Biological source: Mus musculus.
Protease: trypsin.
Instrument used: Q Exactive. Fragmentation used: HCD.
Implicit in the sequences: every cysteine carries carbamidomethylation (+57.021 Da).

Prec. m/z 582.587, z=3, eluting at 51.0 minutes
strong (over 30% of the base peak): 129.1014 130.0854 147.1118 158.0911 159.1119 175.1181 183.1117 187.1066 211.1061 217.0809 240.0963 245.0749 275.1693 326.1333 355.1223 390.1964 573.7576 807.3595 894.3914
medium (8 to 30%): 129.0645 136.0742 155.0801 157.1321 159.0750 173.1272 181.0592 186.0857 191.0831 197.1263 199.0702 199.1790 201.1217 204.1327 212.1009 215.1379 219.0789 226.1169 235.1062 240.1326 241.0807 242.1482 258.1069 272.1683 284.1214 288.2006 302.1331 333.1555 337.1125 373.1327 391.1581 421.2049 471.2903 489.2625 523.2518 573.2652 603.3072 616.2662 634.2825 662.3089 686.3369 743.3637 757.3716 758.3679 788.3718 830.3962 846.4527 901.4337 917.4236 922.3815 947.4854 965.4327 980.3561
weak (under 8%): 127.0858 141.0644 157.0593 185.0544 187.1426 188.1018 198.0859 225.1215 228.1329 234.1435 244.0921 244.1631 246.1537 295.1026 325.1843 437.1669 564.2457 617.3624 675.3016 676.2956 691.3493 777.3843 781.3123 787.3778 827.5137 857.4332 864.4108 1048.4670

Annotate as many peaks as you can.
129.1014 y1-H2O, 130.0854 y1-NH3, 147.1118 y1, 159.1119 a2, 187.1066 b2, 204.1327 y2, 244.0921 DAG internal, 275.1693 y3, 284.1214 b3-H2O, 302.1331 b3, 333.1555 FGQ internal, 390.1964 y4, 489.2625 y5, 603.3072 y6, 616.2662 b6-H2O, 634.2825 b6, 743.3637 y8-CH4SO, 781.3123 b7, 807.3595 y8, 830.3962 y9-CH4SO, 894.3914 y9, 901.4337 y10-CH4SO, 965.4327 y10, 1048.4670 y11-CH4SO

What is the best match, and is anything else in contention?
VSDFGQM(ox)ASGM(ox)NVDAGK
Match confidence: secure

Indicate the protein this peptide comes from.
Microtubule-associated protein 2 (Map2, P20357), residues 1056 to 1072.

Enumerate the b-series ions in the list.
b2, b3, b6 and b7.